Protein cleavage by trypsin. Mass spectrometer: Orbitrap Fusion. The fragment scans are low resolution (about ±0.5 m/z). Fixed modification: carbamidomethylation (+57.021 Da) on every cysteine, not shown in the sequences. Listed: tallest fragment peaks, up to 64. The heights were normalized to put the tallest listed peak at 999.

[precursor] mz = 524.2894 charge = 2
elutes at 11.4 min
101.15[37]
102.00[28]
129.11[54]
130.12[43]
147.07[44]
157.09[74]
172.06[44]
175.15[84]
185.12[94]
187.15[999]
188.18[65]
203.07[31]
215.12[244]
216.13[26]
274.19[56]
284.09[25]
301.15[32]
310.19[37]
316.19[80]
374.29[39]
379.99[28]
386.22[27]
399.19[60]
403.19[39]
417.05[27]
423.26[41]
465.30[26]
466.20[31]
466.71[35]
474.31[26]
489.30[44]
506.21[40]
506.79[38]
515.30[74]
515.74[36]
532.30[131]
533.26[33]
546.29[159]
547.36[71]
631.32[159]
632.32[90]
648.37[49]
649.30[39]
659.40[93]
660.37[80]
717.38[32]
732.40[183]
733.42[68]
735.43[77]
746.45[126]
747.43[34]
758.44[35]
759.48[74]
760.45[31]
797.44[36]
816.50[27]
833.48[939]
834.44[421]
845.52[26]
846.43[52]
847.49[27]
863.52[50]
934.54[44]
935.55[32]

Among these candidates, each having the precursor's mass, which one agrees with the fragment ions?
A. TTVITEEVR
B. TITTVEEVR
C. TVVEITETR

The answer is B. Matches among the b and y ions: 8 for A, 10 for B and 5 for C.

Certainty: secure
What each peak is: 157.09 y1-H2O, 175.15 y1, 187.15 a2, 215.12 b2, 274.19 y2, 316.19 b3, 386.22 y3-NH3, 399.19 b4-H2O, 403.19 y3, 532.30 y4, 533.26 y4 iso1, 631.32 y5, 732.40 y6, 733.42 y6 iso1, 746.45 a7, 816.50 y7-NH3, 833.48 y7, 834.44 y7 iso1, 845.52 a8